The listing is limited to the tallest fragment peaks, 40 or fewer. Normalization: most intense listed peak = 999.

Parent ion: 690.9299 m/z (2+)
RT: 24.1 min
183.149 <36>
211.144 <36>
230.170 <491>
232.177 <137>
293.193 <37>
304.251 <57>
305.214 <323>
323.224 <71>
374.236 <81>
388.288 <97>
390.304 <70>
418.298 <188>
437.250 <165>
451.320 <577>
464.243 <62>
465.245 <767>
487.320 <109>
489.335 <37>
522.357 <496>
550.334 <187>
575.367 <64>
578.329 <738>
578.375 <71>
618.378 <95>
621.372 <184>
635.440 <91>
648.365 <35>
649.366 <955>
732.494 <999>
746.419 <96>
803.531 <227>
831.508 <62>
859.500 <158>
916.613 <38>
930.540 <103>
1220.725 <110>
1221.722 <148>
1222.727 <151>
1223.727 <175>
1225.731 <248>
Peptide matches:
  (tmtpro)-LAC(cam)PAIK(tmtpro) (55%)
  (tmtpro)-LAC(cam)APIK(tmtpro) (15%)
  another sequence or form (30%)
Two adjacent residues could be the other way round.
Neutral mass: 1379.845 Da
Matched peaks (first sequence): whole tag 305.21, a1+ 390.30, b1+ 418.30, y1+ 451.32, b2+ 489.34, a3+ 621.37, y3+ 635.44, b3+ 649.37, y4+ 732.49, b4+ 746.42, b6+ 930.54

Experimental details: Material from Mus musculus was analysed. Sample conditions: strain: C57BL/6J; material: embryonic heart ventricle; time: embryonic day 15.5; multiplexed genotypes: wild type and homozygous Actn2 p.Met228Thr (6 each). Digested with trypsin. Acquisition instrument: Q Exactive HF.